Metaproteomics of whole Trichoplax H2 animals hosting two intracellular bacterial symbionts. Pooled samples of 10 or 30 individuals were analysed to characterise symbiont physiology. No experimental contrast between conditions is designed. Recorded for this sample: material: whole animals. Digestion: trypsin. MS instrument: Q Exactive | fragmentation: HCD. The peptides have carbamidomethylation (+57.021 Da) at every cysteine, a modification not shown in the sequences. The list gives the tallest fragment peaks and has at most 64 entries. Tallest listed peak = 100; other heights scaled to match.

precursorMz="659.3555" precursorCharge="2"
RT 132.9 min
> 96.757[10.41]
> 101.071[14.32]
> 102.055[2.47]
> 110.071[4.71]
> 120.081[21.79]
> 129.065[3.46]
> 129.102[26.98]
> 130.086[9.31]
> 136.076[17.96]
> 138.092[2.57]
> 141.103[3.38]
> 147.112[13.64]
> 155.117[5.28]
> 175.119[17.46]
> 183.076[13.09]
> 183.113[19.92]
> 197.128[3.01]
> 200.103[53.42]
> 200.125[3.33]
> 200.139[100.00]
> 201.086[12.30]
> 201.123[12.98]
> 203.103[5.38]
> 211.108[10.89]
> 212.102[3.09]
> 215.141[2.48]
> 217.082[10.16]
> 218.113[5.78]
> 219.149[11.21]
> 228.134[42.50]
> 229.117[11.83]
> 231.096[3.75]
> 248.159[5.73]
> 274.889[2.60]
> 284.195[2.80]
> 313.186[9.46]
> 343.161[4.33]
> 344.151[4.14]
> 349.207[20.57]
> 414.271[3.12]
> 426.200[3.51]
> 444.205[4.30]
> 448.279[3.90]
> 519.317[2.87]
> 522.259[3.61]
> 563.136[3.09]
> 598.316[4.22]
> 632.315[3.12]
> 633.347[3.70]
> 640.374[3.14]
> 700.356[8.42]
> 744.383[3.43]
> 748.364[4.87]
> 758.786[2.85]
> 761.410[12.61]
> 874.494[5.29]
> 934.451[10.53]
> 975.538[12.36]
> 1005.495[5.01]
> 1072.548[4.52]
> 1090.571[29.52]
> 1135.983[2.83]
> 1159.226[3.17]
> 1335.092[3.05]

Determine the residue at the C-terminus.
Lysine (K).

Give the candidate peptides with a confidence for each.
NLDTLQNAVTTK [99%]

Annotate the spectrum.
{"imm. Q": 101.071, "y1-H2O": 129.102, "y1-NH3": 130.086, "y1": 147.112, "int VT-H2O": 183.113, "a2": 200.139, "int VT": 201.123, "int TT": 203.103, "b2-NH3": 211.108, "int DT": 217.082, "b2": 228.134, "int LD": 229.117, "y2": 248.159, "b3": 343.161, "y3": 349.207, "b4-H2O": 426.200, "b4": 444.205, "y4": 448.279, "y5": 519.317, "y6": 633.347, "y7-NH3": 744.383, "y7": 761.410, "y8": 874.494, "y9": 975.538, "y10-H2O": 1072.548, "y10": 1090.571}

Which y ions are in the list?
y1, y2, y3, y4, y5, y6, y7, y8, y9 and y10.

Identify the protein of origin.
Cellular tumor antigen p53 (TRIADDRAFT_64021, B3RZS6, Trichoplax adhaerens), residues 451 to 462.

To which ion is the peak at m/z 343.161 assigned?
The ion at m/z 343.161 is b3, corresponding to the first 3 residues (NLD), charge 1+.

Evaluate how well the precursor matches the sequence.
The theoretical value, m/z 659.3541, yields a relative error of +2.2 ppm.